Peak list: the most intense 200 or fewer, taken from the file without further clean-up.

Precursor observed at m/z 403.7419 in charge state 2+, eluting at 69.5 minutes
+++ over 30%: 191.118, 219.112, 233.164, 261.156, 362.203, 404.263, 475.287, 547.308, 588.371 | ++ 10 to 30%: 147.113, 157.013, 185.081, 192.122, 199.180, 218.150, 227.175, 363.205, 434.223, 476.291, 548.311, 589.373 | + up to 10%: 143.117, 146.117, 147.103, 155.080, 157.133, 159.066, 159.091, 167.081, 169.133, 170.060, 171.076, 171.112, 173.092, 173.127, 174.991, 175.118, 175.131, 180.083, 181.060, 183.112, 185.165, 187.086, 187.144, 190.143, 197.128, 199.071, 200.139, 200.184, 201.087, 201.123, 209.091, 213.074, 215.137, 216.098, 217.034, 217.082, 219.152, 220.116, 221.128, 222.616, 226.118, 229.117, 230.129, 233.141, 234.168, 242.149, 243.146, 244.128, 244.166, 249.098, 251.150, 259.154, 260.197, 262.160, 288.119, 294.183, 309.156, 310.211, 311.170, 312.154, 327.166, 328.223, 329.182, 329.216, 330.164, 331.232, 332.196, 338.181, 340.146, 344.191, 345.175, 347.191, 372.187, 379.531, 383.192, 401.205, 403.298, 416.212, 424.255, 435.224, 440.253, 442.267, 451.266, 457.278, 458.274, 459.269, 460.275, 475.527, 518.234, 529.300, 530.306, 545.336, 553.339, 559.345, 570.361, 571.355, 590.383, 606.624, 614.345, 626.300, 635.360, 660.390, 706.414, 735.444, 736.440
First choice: AFILTNK
Chance of being right: 0.99
Monoisotopic mass: 805.4698 Da | Precursor error: -0.7 ppm | Order not fixed by the main ion series: none
Ions assigned:
y1: 147.113
y2: 261.156
y3: 362.203
y4: 475.287
y5: 588.371
y6: 735.444
b2: 219.112
b3: 332.196
y2-H2O: 243.146
y2-NH3: 244.128
y3-H2O: 344.191
y3-NH3: 345.175
y4-H2O: 457.278
y5-H2O: 570.361
a2: 191.118
int LT-CO: 187.144
int LT-H2O: 197.128
int IL-CO: 199.180
int LT: 215.137
int TN: 216.098
int IL: 227.175
int ILT-H2O: 310.211
int LTN-H2O: 311.170
int ILT: 328.223
int LTN: 329.182
int ILTN: 442.267
a2 isotope: 192.122
int IL-CO isotope: 200.184
b2 isotope: 220.116
y2 isotope: 262.160
y3 isotope: 363.205
y4 isotope: 476.291
y5 isotope: 589.373
y6 isotope: 736.440

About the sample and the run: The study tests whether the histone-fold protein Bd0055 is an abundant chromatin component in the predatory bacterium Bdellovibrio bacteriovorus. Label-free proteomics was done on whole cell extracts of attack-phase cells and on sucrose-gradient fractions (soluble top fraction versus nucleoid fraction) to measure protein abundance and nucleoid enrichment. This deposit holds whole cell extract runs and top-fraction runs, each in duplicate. Sample conditions: organism: Bdellovibrio bacteriovorus; material: cells; extract: whole cell extract; method: Q Exactive, HCD, 120 min gradient. Proteins were cut into peptides with trypsin. Spectra were acquired by HCD fragmentation.